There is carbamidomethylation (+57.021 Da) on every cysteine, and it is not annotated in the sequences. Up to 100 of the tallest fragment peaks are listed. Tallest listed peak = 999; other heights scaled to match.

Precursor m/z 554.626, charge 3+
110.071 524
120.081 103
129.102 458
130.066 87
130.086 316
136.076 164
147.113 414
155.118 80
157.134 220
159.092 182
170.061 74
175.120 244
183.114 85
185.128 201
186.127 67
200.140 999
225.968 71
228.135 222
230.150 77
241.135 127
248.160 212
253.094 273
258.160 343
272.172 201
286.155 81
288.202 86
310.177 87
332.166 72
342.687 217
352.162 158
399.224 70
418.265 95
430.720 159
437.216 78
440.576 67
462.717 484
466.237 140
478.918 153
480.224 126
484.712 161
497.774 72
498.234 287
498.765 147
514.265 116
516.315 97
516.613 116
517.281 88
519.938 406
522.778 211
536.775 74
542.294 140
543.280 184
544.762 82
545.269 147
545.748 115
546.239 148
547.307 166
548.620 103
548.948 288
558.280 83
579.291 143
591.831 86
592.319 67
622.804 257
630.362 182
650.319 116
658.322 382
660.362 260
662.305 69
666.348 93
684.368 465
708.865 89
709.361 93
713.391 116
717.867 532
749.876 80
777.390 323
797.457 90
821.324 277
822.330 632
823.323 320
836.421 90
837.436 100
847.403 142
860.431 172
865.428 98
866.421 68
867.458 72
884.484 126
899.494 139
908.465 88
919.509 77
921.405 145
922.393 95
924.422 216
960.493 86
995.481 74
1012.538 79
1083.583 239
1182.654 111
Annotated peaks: [(147.113, "y1"), (248.160, "y2"), (418.265, "y4"), (547.307, "y5"), (684.368, "y6"), (342.687, "y6++"), (797.457, "y7"), (399.224, "y7++"), (884.484, "y8"), (1012.538, "y9"), (1083.583, "y10"), (542.294, "y10++"), (1182.654, "y11"), (591.831, "y11++"), (660.362, "y12++"), (440.576, "y12+++"), (717.867, "y13++"), (478.918, "y13+++"), (516.613, "y14+++"), (228.135, "b2"), (480.224, "b4"), (579.291, "b5"), (650.319, "b6"), (865.428, "b8"), (558.280, "b10++"), (622.804, "b11++"), (658.322, "b12++"), (129.102, "y1-H2O"), (130.086, "y1-NH3"), (230.150, "y2-H2O"), (666.348, "y6-H2O"), (867.458, "y8-NH3"), (497.774, "y9-H2O++"), (708.865, "y13-H2O++"), (709.361, "y13-NH3++"), (847.403, "b8-H2O"), (960.493, "b9-H2O"), (749.876, "b14-NH3++"), (200.140, "a2"), (548.620, "precursor-H2O+++"), (548.948, "precursor-NH3+++"), (253.094, "int DH"), (352.162, "int DHV"), (437.216, "int HEAV"), (110.071, "imm. H")]
Suggested sequence: NIDHVAQSIHEAVTK
Confidence: 99%
Alternatives: none in contention
Elemental formula: C71H116N22O24 | Calculated monoisotopic mass: 1660.8533 Da | Share of listed intensity explained: 51% | Bond coverage: 14 of 14 | Protein match: Aspartate aminotransferase (GOT1, A0A8D3BHW1) | Position in protein: 396-410 | Measured neutral mass: 1660.856 Da

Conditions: The biological source of the sample is Scophthalmus maximus. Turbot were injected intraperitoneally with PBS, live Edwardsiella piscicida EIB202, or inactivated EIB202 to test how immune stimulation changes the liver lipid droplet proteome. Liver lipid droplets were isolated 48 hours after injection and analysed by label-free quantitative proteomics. Sample conditions: material: liver lipid droplets; time: 48 hours post-injection; treatment: PBS injection (control). The sample was digested using trypsin. Measured on Q Exactive HF (HCD).